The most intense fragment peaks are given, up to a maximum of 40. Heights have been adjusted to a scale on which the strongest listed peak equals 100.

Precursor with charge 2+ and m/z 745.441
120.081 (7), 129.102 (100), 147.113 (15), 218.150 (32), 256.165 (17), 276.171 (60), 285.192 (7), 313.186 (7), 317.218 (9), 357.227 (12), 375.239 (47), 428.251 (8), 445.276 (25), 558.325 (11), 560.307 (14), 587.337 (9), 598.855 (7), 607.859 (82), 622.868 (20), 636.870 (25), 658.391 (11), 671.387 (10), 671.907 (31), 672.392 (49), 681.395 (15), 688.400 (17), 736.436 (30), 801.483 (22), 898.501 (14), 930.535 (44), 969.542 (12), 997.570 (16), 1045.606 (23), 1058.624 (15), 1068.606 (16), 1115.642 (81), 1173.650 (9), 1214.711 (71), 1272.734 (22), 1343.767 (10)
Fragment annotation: 147.113 is y1; 218.150 is y2; 317.218 is y3; 445.276 is y4; 560.307 is y5; 688.400 is y6; 801.483 is y7; 930.535 is y8; 1058.624 is y9; 1115.642 is y10; 558.325 is y10(2+); 1214.711 is y11; 607.859 is y11(2+); 671.907 is y12(2+); 276.171 is b2; 375.239 is b3; 1045.606 is b9; 587.337 is b10(2+); 1272.734 is b11; 636.870 is b11(2+); 1343.767 is b12; 672.392 is b12(2+); 129.102 is y1-H2O; 428.251 is y4-NH3; 598.855 is y11-H2O(2+); 357.227 is b3-H2O; 671.387 is b6-H2O; 736.436 is parent-H2O(2+); 285.192 is KVG internal; 120.081 is Imm-F
Candidate peptides:
1. FKVGKELKDQVAK 0.99
Monoisotopic mass: 1488.8664 Da
Matched intensity: 87%
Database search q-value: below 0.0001
Protein: Histone family protein DNA-binding protein (Amuc_0281, B2UMR7)
Taxon: Akkermansia muciniphila
Order taken from the database: none

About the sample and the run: The sample comes from Akkermansia muciniphila ATCC BAA-835. Experimental condition: strain: MucT (ATCC BAA-835); material: cells; medium: basal medium; treatment: vehicle control; time: 21 h. The proteins were cleaved with trypsin. Mass spectrometer Orbitrap Exploris 480, fragmentation HCD.